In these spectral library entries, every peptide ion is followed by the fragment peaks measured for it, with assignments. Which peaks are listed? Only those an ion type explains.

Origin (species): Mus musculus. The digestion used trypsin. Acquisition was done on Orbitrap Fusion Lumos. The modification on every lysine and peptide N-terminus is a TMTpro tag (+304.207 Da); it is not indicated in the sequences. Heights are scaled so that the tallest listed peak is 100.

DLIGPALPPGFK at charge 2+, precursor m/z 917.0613
mz: 120.080 int: 3 id: immonium F
mz: 155.081 int: 1 id: internal-GP
mz: 169.096 int: 1 id: internal-PA
mz: 226.118 int: 4 id: internal-GPA
mz: 252.133 int: 2 id: internal-PPG
mz: 282.180 int: 1 id: internal-PAL
mz: 305.213 int: 13 id: tag ion
mz: 399.201 int: 2 id: internal-PPGF
mz: 420.241 int: 35 id: b1
mz: 451.319 int: 26 id: y1
mz: 505.330 int: 8 id: a2
mz: 533.325 int: 32 id: b2
mz: 598.388 int: 3 id: y2
mz: 618.412 int: 7 id: a3
mz: 646.408 int: 31 id: b3
mz: 655.408 int: 14 id: y3
mz: 703.429 int: 25 id: b4
mz: 752.460 int: 26 id: y4
mz: 800.481 int: 2 id: b5
mz: 843.525 int: 12 id: a6
mz: 849.514 int: 100 id: y5
mz: 871.519 int: 30 id: b6
mz: 956.610 int: 8 id: a7
mz: 962.598 int: 5 id: y6
mz: 984.603 int: 26 id: b7
mz: 1130.688 int: 4 id: y8
mz: 1187.701 int: 5 id: y9
Confidence in the match: 99%

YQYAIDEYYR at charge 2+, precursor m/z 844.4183
mz: 112.086 int: 3 id: immonium R-NH3
mz: 136.075 int: 28 id: immonium Y
mz: 157.108 int: 1 id: y1-H2O
mz: 158.092 int: 6 id: y1-NH3
mz: 175.119 int: 33 id: y1
mz: 229.118 int: 2 id: internal-ID
mz: 235.107 int: 2 id: internal-YA
mz: 245.076 int: 4 id: internal-DE
mz: 264.134 int: 1 id: internal-QY-CO
mz: 292.129 int: 7 id: internal-QY
mz: 299.139 int: 5 id: internal-YY-CO
mz: 305.214 int: 13 id: tag ion
mz: 321.155 int: 16 id: y2-NH3
mz: 327.134 int: 2 id: internal-YY
mz: 358.161 int: 3 id: internal-IDE
mz: 363.166 int: 6 id: internal-QYA
mz: 408.140 int: 4 id: internal-DEY
mz: 429.197 int: 2 id: internal-AIDE
mz: 440.283 int: 13 id: a1
mz: 463.219 int: 2 id: internal-YAID
mz: 468.277 int: 23 id: b1
mz: 484.219 int: 6 id: y3-NH3
mz: 501.245 int: 31 id: y3
mz: 568.341 int: 4 id: a2
mz: 596.336 int: 24 id: b2
mz: 612.277 int: 6 id: y4-H2O
mz: 630.287 int: 100 id: y4
mz: 728.289 int: 6 id: y5-NH3
mz: 731.404 int: 5 id: a3
mz: 745.315 int: 9 id: y5
mz: 759.399 int: 23 id: b3
mz: 802.443 int: 3 id: a4
mz: 830.435 int: 27 id: b4
mz: 858.399 int: 6 id: y6
mz: 929.435 int: 11 id: y7
mz: 943.519 int: 9 id: b5
mz: 1058.545 int: 17 id: b6
mz: 1092.499 int: 12 id: y8
mz: 1159.594 int: 1 id: a7
mz: 1187.588 int: 10 id: b7
mz: 1202.543 int: 2 id: y9-H2O
mz: 1203.534 int: 6 id: y9-NH3
mz: 1220.556 int: 11 id: y9
mz: 1322.655 int: 1 id: a8
mz: 1350.651 int: 2 id: b8
Confidence in the match: 99%

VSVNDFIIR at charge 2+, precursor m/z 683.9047
mz: 112.086 int: 1 id: immonium R-NH3
mz: 120.081 int: 19 id: immonium F
mz: 158.092 int: 4 id: y1-NH3
mz: 175.118 int: 40 id: y1
mz: 227.174 int: 2 id: internal-II
mz: 230.076 int: 6 id: internal-ND
mz: 261.158 int: 3 id: internal-FI
mz: 271.175 int: 14 id: y2-NH3
mz: 288.202 int: 7 id: y2
mz: 305.213 int: 10 id: tag ion
mz: 329.144 int: 2 id: internal-VND
mz: 376.286 int: 11 id: a1
mz: 377.143 int: 3 id: internal-NDF
mz: 384.259 int: 3 id: y3-NH3
mz: 401.286 int: 5 id: y3
mz: 404.281 int: 33 id: b1
mz: 416.176 int: 4 id: internal-SVND
mz: 473.301 int: 2 id: b2-H2O
mz: 490.229 int: 2 id: internal-NDFI
mz: 491.313 int: 9 id: b2
mz: 531.326 int: 2 id: y4-NH3
mz: 548.353 int: 100 id: y4
mz: 562.387 int: 2 id: a3
mz: 590.379 int: 8 id: b3
mz: 645.372 int: 2 id: y5-H2O
mz: 663.382 int: 4 id: y5
mz: 704.425 int: 7 id: b4
mz: 777.422 int: 7 id: y6
mz: 819.450 int: 74 id: b5
mz: 876.486 int: 5 id: y7
mz: 938.521 int: 3 id: a6
mz: 963.521 int: 32 id: y8
mz: 966.516 int: 38 id: b6
mz: 1051.608 int: 2 id: a7
mz: 1062.584 int: 9 id: b7-NH3
mz: 1079.599 int: 15 id: b7
Confidence in the match: 99%

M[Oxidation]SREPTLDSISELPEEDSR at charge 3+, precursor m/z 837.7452
mz: 158.092 int: 4 id: y1-NH3
mz: 175.119 int: 14 id: y1
mz: 244.139 int: 4 id: y2-H2O
mz: 262.151 int: 100 id: y2
mz: 305.214 int: 11 id: tag ion
mz: 356.144 int: 8 id: internal-PEE
mz: 366.661 int: 4 id: y6²⁺
mz: 377.178 int: 13 id: y3
mz: 471.172 int: 11 id: internal-PEED
mz: 506.220 int: 13 id: y4
mz: 715.292 int: 6 id: y6-NH3
mz: 732.315 int: 36 id: y6
mz: 816.410 int: 22 id: p-CH4SO³⁺
mz: 845.398 int: 13 id: y7
mz: 974.443 int: 5 id: y8
mz: 1061.472 int: 20 id: y9
mz: 1186.636 int: 30 id: b8-CH4SO
mz: 1250.641 int: 9 id: b8
mz: 1261.590 int: 32 id: y11
mz: 1273.667 int: 7 id: b9-CH4SO
mz: 1376.619 int: 5 id: y12
mz: 1473.785 int: 5 id: b11-CH4SO
mz: 1602.831 int: 6 id: b12-CH4SO
mz: 1666.824 int: 7 id: b12
mz: 1687.802 int: 7 id: y15
Confidence in the match: 99%

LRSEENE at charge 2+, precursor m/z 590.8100
mz: 112.087 int: 6 id: immonium R-NH3
mz: 148.060 int: 23 id: y1
mz: 244.093 int: 13 id: y2-H2O
mz: 245.077 int: 31 id: y2-NH3
mz: 262.103 int: 33 id: y2
mz: 305.215 int: 22 id: tag ion
mz: 390.304 int: 10 id: a1
mz: 418.299 int: 42 id: b1
mz: 508.769 int: 6 id: b6-NH3²⁺
mz: 517.284 int: 65 id: b6²⁺
mz: 574.400 int: 41 id: b2
mz: 644.406 int: 78 id: b3-NH3
mz: 746.295 int: 26 id: y6-NH3
mz: 762.479 int: 28 id: a4
mz: 763.322 int: 22 id: y6
mz: 773.448 int: 100 id: b4-NH3
mz: 790.475 int: 57 id: b4
mz: 891.523 int: 57 id: a5
mz: 902.490 int: 58 id: b5-NH3
mz: 919.518 int: 90 id: b5
mz: 1005.567 int: 26 id: a6
mz: 1016.534 int: 8 id: b6-NH3
mz: 1033.562 int: 11 id: b6
Confidence in the match: 98%

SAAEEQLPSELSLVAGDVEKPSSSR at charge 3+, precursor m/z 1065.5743
mz: 157.097 int: 5 id: internal-PS-CO
mz: 167.081 int: 4 id: internal-PS-H2O
mz: 175.119 int: 7 id: y1
mz: 185.092 int: 5 id: internal-PS
mz: 240.097 int: 4 id: internal-EQ-H2O
mz: 258.108 int: 5 id: internal-EQ
mz: 272.124 int: 3 id: internal-AAE
mz: 284.195 int: 3 id: internal-LVA
mz: 296.124 int: 14 id: internal-PSE-H2O
mz: 305.214 int: 14 id: tag ion
mz: 314.134 int: 19 id: internal-PSE
mz: 364.251 int: 4 id: a1
mz: 392.246 int: 13 id: b1
mz: 427.218 int: 12 id: internal-LPSE
mz: 436.215 int: 4 id: y4
mz: 463.284 int: 14 id: b2
mz: 514.250 int: 4 id: internal-PSELS
mz: 533.267 int: 36 id: y5
mz: 534.320 int: 24 id: b3
mz: 562.352 int: 3 id: internal-EK
mz: 635.365 int: 4 id: a4
mz: 663.363 int: 44 id: b4
mz: 764.410 int: 4 id: a5
mz: 768.422 int: 9 id: y12²⁺
mz: 792.406 int: 43 id: b5
mz: 892.469 int: 9 id: a6
mz: 920.463 int: 100 id: b6
mz: 965.569 int: 23 id: y6
mz: 1005.552 int: 9 id: a7
mz: 1033.546 int: 89 id: b7
mz: 1081.586 int: 4 id: y18²⁺
mz: 1094.613 int: 9 id: y7
mz: 1193.679 int: 35 id: y8
mz: 1308.702 int: 5 id: y9
mz: 1346.677 int: 4 id: b10
mz: 1365.728 int: 30 id: y10
mz: 1436.768 int: 45 id: y11
mz: 1535.833 int: 25 id: y12
mz: 1648.915 int: 7 id: y13
mz: 1735.945 int: 10 id: y14
Confidence in the match: 99%